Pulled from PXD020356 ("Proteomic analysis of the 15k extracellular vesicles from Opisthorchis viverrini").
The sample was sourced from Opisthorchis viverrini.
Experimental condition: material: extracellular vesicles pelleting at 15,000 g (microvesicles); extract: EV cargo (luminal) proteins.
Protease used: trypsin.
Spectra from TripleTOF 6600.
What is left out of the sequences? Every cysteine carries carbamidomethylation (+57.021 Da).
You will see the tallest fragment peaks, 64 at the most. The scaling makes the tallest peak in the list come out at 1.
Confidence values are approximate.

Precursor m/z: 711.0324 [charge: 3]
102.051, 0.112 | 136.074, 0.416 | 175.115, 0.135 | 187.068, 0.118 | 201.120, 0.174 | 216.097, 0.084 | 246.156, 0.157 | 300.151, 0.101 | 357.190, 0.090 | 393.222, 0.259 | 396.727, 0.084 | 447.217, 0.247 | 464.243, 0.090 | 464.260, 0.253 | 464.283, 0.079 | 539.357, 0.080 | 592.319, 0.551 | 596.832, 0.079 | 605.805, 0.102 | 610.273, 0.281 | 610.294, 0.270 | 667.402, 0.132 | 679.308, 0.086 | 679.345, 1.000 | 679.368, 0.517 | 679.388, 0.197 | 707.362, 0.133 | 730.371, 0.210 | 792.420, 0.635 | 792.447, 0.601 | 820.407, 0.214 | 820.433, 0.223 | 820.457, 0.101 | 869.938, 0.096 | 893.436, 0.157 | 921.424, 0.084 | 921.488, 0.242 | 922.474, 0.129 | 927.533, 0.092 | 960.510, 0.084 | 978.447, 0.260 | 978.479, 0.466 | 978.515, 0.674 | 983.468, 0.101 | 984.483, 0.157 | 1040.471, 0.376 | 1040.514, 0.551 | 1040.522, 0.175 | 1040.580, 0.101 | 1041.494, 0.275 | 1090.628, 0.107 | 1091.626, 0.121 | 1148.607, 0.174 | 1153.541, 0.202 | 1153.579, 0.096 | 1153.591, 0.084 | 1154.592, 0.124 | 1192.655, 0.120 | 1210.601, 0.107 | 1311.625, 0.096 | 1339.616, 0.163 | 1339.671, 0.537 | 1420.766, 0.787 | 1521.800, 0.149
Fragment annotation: 679.345 y6+, 978.515 y9+, 792.447 y7+, 592.319 y5+, 1040.514 b9+, 1339.671 b12+, 136.074 immonium Y, 610.294 b5+, 393.222 y3+, 464.260 y4+, 447.217 b4+, 921.488 y8+, 820.433 b7+, 1148.607 y11+, 246.156 y2+, 1521.800 y14+, 1210.601 b11+, 983.468 b8+, 1153.591 b10+, 216.097 int(SQ), 396.727 y7++
Proposed peptide: SPYVYPLYGLGELSQAFAR
Reliability: 0.99
Precursor mass error: -1.5 ppm
Explained intensity: 46%
Cleavages seen: 13 of 18
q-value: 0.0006
Neutral mass: 2130.075 Da